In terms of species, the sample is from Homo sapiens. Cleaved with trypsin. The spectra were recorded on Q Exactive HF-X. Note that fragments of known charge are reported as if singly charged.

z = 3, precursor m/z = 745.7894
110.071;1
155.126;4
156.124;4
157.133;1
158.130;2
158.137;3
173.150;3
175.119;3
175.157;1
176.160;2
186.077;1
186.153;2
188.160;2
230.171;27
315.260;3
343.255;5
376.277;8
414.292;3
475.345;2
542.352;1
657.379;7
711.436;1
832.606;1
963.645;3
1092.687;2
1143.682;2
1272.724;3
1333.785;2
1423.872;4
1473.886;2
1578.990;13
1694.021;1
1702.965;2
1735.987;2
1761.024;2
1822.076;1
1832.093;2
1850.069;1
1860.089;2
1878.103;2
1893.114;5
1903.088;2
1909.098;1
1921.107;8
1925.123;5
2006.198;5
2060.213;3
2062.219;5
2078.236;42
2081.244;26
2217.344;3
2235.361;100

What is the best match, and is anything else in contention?
(+229.16)-LAQDK(+229.16)EEMK(+229.16)VK(+229.16) (prob. 99%)

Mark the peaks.
2235.361 precursor, 230.171 whole tag, 1578.990 y(7), 376.277 y(1), 657.379 b(4), 343.255 b(1), 1893.114 y(10), 1272.724 b(7), 315.260 a(1), 963.645 y(4), 414.292 b(2), 1761.024 b(9), 475.345 y(2), 1860.089 b(10), 1092.687 y(5), 1143.682 b(6), 1832.093 a(10), 542.352 b(3), 1822.076 y(9), 832.606 y(3), 1694.021 y(8)

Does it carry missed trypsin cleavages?
2 altogether: after K5 and K9.

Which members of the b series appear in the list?
b1, b2, b3, b4, b6, b7, b9 and b10.

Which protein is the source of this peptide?
Golgin subfamily A member 2 (GOLGA2, Q08379), residues 871 to 881.